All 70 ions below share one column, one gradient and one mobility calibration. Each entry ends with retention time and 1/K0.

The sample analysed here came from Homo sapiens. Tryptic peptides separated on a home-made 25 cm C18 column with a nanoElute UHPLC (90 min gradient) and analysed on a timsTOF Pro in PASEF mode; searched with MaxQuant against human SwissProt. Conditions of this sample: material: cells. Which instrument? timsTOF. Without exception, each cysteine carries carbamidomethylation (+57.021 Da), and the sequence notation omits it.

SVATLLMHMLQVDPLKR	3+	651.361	83.6	0.935
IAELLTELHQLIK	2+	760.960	78.1	1.101
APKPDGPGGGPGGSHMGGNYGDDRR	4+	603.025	7.8	0.908
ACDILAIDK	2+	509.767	36.6	0.858
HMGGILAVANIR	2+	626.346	45.4	0.984
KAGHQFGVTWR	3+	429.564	19.0	0.794
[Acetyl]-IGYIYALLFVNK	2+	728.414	70.4	1.034
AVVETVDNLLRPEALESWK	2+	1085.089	79.9	1.295
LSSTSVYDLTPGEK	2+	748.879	38.1	1.004
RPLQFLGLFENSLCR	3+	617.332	76.3	0.860
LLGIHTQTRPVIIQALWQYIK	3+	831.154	80.2	0.986
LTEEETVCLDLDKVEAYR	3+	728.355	58.0	0.922
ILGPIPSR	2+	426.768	31.0	0.796
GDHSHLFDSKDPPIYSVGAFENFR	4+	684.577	59.3	0.980
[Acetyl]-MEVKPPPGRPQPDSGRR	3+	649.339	16.7	0.853
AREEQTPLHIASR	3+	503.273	13.6	0.792
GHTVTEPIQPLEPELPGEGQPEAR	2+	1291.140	49.0	1.325
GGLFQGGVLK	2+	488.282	44.7	0.830
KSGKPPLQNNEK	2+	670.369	6.4	0.952
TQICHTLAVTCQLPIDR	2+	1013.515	46.6	1.194
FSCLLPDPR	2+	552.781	45.0	0.886
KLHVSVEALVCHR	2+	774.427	28.7	1.069
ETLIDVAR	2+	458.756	33.7	0.844
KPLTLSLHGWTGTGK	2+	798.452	38.4	1.074
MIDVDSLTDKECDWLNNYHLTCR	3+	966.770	66.8	1.081
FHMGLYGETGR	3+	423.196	31.5	0.780
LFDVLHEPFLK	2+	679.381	67.7	1.011
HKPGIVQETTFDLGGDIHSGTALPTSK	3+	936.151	44.1	1.038
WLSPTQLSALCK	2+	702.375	58.9	1.017
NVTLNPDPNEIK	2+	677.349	32.7	0.982
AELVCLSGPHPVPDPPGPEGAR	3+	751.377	45.2	0.923
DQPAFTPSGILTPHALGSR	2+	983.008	58.0	1.182
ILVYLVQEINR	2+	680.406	64.9	0.988
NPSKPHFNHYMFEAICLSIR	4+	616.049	54.7	0.897
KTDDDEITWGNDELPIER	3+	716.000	52.5	0.877
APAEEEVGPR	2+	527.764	10.3	0.847
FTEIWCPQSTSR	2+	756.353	44.6	1.015
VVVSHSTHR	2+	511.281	5.4	0.873
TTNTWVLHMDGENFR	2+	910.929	50.2	1.121
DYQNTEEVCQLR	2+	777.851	26.1	1.022
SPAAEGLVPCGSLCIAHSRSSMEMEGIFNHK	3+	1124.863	39.5	1.189
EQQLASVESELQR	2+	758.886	39.0	1.026
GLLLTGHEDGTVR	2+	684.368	28.0	1.013
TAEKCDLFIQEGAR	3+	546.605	28.2	0.842
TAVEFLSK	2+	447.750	32.5	0.783
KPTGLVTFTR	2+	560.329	25.4	0.915
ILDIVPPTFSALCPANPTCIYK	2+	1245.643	83.3	1.340
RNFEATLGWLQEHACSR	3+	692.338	50.7	0.970
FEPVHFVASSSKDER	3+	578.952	26.0	0.895
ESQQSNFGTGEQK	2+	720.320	8.3	0.985
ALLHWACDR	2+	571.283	31.2	0.918
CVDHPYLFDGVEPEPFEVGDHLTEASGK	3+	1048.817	64.9	1.078
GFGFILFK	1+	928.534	76.9	1.163
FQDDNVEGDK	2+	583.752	9.9	0.884
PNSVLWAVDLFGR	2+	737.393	84.1	1.024
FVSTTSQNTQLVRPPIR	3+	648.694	35.4	0.920
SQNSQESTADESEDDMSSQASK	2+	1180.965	9.6	1.212
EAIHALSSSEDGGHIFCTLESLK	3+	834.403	58.4	1.004
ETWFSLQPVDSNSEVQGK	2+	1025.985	61.2	1.188
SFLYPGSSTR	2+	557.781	33.0	0.875
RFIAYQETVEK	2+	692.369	22.5	0.989
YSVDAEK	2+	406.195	11.6	0.792
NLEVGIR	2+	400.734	25.9	0.756
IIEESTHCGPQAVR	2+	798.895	12.7	1.079
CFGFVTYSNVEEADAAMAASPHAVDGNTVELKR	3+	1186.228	61.8	1.346
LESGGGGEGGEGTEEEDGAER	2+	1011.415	8.5	1.107
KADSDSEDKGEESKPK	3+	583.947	0.1	0.846
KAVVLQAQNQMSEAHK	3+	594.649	12.7	0.867
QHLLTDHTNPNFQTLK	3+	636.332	28.8	0.892
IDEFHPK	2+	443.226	10.7	0.805